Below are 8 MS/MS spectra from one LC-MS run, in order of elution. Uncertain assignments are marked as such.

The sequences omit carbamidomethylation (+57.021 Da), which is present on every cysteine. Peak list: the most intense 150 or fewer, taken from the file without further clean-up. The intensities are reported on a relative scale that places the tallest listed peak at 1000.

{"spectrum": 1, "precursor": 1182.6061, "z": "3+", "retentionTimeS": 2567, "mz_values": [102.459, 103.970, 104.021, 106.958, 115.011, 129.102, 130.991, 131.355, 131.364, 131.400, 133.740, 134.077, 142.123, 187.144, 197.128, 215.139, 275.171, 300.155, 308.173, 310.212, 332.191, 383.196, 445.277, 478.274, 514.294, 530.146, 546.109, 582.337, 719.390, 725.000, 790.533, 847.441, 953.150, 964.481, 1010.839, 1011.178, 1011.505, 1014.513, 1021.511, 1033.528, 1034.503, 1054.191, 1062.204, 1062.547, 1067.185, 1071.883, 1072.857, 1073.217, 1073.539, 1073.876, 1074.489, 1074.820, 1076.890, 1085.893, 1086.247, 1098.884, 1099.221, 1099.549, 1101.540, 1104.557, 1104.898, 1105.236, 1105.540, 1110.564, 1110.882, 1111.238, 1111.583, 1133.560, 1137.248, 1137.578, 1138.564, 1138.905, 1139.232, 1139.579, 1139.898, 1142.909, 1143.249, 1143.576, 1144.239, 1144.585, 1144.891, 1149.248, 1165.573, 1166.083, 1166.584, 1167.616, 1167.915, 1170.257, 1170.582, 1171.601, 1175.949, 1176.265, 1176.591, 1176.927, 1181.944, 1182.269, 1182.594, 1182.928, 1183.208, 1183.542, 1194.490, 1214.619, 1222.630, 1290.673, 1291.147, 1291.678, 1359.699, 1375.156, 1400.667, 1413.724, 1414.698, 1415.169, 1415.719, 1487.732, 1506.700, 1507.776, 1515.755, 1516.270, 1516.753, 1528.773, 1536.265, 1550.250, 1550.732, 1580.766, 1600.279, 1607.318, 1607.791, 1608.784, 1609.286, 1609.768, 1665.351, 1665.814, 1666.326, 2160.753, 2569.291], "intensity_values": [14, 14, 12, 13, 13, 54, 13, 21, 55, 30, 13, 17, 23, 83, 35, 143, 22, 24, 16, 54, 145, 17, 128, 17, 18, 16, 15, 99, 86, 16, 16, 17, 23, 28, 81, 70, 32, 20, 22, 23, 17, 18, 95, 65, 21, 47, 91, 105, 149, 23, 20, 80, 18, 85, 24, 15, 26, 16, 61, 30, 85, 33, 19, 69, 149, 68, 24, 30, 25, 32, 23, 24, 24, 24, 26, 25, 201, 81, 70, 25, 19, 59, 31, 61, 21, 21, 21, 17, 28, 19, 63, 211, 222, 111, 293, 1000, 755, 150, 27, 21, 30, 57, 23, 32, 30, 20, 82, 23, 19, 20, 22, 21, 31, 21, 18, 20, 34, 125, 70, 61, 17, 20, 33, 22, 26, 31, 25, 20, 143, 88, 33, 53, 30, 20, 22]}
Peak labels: -
Possible peptides: no peptide assigned
Neutral mass: 3544.796 Da

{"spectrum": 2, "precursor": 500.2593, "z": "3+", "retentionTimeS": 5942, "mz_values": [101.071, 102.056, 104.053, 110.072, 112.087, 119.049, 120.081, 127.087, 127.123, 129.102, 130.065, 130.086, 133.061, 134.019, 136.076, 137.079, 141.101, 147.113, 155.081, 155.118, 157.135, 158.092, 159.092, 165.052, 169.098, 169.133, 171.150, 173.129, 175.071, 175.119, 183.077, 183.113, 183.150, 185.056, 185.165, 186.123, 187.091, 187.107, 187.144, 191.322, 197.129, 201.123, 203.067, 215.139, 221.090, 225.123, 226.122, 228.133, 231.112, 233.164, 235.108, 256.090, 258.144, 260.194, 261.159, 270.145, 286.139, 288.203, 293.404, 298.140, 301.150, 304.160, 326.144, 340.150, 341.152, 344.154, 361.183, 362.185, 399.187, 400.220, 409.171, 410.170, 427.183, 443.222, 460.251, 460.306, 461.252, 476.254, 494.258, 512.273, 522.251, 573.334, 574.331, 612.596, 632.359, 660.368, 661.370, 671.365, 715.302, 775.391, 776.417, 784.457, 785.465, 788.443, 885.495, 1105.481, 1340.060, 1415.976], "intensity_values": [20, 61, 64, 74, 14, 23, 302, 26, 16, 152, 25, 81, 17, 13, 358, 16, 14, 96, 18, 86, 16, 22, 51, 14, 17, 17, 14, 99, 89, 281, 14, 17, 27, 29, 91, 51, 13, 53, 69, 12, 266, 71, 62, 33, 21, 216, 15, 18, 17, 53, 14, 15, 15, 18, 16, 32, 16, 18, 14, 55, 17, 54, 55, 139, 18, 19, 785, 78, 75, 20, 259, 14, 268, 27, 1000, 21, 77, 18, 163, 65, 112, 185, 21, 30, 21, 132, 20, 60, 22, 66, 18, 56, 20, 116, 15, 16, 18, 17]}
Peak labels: -
Possible peptides: none found
Neutral mass: 1497.756 Da

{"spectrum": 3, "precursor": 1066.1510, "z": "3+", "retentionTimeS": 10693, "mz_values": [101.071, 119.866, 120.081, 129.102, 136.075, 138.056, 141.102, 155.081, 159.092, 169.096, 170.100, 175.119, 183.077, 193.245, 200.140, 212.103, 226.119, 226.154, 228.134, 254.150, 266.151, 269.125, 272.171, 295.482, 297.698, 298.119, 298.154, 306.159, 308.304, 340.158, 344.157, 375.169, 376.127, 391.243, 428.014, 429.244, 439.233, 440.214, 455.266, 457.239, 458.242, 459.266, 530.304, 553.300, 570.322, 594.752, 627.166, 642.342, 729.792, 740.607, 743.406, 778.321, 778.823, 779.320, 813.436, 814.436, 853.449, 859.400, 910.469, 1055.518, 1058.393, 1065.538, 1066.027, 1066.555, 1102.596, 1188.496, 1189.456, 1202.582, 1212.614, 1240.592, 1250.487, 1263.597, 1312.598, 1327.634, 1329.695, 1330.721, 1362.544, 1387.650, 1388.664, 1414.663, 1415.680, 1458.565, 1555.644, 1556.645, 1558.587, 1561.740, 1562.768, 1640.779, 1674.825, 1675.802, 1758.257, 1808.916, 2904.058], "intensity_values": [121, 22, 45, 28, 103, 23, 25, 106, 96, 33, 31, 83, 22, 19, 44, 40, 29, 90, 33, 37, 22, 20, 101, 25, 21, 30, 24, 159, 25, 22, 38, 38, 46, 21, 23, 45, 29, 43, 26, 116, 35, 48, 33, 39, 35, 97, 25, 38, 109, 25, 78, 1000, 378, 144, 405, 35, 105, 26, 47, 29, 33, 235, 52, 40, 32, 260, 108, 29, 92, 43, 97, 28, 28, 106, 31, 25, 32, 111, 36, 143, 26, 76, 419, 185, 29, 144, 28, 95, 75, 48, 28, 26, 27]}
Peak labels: -
Possible peptides: no reliable match
Neutral mass: 3195.431 Da

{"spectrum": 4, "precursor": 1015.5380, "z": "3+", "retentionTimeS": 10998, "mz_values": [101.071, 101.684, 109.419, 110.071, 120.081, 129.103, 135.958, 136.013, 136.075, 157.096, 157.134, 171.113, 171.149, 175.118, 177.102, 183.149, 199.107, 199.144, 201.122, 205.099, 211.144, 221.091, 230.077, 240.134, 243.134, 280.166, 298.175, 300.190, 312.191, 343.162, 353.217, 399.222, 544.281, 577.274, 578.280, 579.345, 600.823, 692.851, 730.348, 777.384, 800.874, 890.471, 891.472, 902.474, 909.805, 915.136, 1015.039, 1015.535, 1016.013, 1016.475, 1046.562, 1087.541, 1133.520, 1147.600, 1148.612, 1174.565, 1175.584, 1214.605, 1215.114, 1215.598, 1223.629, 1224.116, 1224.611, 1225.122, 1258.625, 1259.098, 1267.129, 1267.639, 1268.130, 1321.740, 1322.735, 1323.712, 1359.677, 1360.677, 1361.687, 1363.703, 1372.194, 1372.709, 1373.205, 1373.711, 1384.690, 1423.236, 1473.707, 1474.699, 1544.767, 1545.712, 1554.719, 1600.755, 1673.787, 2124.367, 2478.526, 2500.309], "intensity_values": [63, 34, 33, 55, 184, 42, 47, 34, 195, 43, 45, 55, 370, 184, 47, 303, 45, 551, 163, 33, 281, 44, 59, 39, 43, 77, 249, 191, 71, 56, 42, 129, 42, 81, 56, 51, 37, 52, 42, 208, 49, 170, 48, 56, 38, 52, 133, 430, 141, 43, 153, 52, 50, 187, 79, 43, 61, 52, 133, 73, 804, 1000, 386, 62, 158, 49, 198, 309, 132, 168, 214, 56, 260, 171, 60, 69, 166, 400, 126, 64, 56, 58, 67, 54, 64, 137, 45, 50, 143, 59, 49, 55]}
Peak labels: -
Possible peptides: unidentified
Neutral mass: 3043.592 Da

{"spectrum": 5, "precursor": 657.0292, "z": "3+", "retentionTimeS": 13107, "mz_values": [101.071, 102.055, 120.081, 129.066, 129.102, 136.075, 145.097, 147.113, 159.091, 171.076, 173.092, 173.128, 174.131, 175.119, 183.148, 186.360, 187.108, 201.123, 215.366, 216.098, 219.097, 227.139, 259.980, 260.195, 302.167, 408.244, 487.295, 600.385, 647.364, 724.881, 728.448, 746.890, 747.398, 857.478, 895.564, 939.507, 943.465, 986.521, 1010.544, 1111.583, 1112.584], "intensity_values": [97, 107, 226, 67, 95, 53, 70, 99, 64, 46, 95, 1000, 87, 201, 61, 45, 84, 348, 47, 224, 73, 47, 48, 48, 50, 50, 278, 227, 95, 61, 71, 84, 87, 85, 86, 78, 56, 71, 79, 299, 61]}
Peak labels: -
Possible peptides: unassigned
Neutral mass: 1968.066 Da

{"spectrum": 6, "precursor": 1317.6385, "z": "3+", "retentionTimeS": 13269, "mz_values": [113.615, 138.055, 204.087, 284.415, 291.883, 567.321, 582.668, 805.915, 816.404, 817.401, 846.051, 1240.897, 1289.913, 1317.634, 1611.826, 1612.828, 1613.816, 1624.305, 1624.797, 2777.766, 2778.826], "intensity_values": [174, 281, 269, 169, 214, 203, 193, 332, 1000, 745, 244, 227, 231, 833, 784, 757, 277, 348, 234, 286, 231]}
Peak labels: -
Possible peptides: unassigned
Neutral mass: 3949.894 Da

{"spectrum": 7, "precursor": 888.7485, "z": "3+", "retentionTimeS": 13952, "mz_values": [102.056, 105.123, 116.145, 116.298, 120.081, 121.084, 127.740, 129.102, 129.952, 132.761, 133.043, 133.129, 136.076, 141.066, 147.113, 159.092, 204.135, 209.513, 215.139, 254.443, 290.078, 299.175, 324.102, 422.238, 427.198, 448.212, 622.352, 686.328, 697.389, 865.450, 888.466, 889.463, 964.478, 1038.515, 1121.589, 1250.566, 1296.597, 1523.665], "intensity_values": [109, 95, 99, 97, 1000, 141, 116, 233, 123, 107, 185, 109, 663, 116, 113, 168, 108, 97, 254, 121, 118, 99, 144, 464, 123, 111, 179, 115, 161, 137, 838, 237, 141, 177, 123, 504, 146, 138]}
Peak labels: -
Possible peptides: unidentified
Neutral mass: 2663.224 Da

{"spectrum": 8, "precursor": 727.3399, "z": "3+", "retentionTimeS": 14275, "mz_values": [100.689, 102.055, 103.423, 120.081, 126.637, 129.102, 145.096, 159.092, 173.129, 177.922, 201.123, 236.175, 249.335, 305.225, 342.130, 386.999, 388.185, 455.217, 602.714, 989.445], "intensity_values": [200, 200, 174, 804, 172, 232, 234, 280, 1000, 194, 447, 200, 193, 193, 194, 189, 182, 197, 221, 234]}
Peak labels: -
Possible peptides: no confident match
Neutral mass: 2178.998 Da

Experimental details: In terms of species, the sample is from Homo sapiens. Frozen tumor tissue digested with trypsin; label-free nanoLC-MS/MS on Ultimate 3000 RSLC with EASY-Spray C18 50 cm column coupled to Q Exactive Plus, data-dependent top-15 HCD acquisition. Recorded for this sample: material: tumor tissue; clinical group: adamantinomatous craniopharyngioma. Proteins were digested with trypsin. Peptides were fragmented with HCD and the spectra were recorded on Q Exactive Plus.